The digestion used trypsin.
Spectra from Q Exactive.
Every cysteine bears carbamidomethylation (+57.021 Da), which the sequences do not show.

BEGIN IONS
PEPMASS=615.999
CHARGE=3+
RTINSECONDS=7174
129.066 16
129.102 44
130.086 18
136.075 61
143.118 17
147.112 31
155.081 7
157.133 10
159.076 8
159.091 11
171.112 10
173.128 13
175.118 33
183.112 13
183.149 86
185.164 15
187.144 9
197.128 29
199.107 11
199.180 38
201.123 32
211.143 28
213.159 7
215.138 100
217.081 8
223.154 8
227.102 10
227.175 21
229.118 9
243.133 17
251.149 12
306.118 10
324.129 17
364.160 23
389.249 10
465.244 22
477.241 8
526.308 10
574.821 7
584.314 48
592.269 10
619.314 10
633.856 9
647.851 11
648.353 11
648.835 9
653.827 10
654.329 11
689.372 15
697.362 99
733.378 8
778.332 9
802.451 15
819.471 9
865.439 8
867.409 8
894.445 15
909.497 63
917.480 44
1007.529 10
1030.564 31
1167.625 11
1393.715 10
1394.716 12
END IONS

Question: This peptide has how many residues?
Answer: It has 15 residues.

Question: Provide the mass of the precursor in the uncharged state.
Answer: Multiplying (m/z − 1.00728) by 3 gives a neutral mass of 1844.975 Da.

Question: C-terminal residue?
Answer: Arginine, i.e. R.

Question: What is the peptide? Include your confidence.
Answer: EIPIPEHIDIYHLTR (near certain)

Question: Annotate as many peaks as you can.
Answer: y1 +R at 175.118 | y3 +LT at 389.249 | y4 +H at 526.308 | y5 +Y at 689.372 | y6 +I at 802.451 | y7 +D at 917.480 | y8 +I at 1030.564 | y9 +H at 1167.625 | y9++ at 584.314 | y10++ +E at 648.835 | y11 +P at 1393.715 | y11++ at 697.362 | b2 +EI at 243.133 | a2 at 215.138 | internal PEH at 364.160 | internal IPEH at 477.241 | internal PEHID at 592.269 | immonium Y at 136.075 | y11 M+1 at 1394.716